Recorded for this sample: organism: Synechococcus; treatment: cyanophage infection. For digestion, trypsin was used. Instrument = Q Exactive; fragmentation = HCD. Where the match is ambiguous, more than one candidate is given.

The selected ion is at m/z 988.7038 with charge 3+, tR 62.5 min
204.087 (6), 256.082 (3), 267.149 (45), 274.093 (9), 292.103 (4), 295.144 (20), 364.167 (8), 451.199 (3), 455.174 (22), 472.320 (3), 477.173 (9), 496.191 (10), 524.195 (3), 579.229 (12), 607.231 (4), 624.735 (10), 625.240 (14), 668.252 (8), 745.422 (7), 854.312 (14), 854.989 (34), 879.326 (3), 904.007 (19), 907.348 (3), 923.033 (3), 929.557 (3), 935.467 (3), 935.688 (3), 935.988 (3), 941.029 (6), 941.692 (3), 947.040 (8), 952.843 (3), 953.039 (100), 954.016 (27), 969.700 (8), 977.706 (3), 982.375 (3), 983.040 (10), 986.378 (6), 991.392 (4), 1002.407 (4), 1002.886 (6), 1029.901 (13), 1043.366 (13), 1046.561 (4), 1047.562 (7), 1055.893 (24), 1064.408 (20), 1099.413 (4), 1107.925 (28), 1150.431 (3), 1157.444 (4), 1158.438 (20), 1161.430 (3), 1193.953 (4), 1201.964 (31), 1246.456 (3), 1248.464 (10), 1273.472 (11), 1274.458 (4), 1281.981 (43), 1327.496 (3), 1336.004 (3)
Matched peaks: -
Matches: unknown
Neutral mass: 2963.090 Da